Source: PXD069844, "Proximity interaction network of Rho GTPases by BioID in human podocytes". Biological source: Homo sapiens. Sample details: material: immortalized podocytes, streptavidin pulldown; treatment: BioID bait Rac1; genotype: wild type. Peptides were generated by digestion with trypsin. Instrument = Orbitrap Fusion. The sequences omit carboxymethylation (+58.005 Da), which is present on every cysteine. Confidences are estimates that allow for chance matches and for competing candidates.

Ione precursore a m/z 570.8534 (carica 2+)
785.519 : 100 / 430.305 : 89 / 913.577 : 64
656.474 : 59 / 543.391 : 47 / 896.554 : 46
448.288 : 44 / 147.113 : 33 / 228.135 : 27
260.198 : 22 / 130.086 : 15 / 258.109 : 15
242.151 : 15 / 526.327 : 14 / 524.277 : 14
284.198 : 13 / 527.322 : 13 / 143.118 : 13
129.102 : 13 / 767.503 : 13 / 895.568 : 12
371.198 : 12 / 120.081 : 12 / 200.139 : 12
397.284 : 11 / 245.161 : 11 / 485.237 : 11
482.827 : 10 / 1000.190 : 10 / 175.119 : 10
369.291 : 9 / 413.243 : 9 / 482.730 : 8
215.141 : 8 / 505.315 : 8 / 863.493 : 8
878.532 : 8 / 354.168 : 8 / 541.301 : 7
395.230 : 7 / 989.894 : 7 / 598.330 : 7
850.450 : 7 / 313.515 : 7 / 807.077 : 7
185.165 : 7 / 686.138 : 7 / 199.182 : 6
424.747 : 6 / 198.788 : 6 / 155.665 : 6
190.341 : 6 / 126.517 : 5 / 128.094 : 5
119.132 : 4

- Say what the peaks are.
  y(1)-H2O at 129.102, y(1)-NH3 at 130.086, y(1) at 147.113, a(3) at 200.139, b(3) at 228.135, internal IQ at 242.151, internal QE at 258.109, y(2) at 260.198, internal LIG at 284.198, internal IQE at 371.198, internal LIGL at 397.284, internal ELIG at 413.243, y(4) at 430.305, y(8)-H2O^2 at 448.288, b(5) at 485.237, y(9)-NH3^2 at 505.315, y(5) at 543.391, b(6) at 598.330, y(6) at 656.474, y(7)-H2O at 767.503, y(7) at 785.519, b(9)-H2O at 863.493, y(8)-H2O at 895.568, y(8)-NH3 at 896.554, y(8) at 913.577

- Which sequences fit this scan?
  * GGIQELIGLIK	0.99

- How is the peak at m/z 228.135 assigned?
  The identity of the m/z 228.135 peak is b(3): the first 3 residues (GGI), charge 1+.

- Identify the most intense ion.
  Peak m/z 785.519 -> y(7): the last 7 residues (ELIGLIK), charge 1+.

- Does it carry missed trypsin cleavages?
  Missed cleavages: none.

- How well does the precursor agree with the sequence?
  Theoretical m/z 570.8530; mass error +0.7 ppm.